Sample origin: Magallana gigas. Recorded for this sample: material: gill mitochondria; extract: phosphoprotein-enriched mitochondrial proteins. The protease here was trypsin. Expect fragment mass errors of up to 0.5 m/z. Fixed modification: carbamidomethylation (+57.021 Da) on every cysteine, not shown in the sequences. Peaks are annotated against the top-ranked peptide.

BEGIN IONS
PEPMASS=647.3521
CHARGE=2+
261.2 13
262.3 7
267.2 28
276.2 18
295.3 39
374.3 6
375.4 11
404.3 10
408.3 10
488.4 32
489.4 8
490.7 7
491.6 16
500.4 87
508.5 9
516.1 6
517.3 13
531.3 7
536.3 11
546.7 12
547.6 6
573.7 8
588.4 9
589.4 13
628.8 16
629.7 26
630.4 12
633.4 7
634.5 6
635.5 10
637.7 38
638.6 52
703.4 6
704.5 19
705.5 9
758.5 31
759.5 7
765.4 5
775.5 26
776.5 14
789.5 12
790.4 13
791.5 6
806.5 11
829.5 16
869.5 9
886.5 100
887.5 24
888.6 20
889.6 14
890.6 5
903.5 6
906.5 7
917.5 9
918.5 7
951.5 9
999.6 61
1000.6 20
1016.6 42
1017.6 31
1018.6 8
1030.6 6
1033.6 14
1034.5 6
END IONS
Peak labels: 261.2 is y2 | 267.2 is a2 | 295.3 is b2 | 374.3 is y3 | 408.3 is b3 | 488.4 is y4 | 489.4 is y4 13C | 500.4 is y10(2+) | 536.3 is b5 | 633.4 is b6-NH3 | 638.6 is parent-H2O(2+) | 758.5 is y7 | 759.5 is y7 13C | 789.5 is b8-NH3 | 806.5 is b8 | 829.5 is y8 | 869.5 is y9-NH3 | 886.5 is y9 | 887.5 is y9 13C | 903.5 is b9-NH3 | 999.6 is y10 | 1000.6 is y10 13C | 1016.6 is b10-NH3 | 1017.6 is b10-NH3 13C | 1033.6 is b10 | 1034.5 is b10 13C
Ranking:
  FFIGANGVNINK	very strong, 99%
Modifications: none; Calculated mass: 1292.6877 Da; Error: +1.5 ppm; Intensity explained: 61%; Bonds covered: 7 of 11; Order not fixed by the main ion series: N6-V8, N11-K12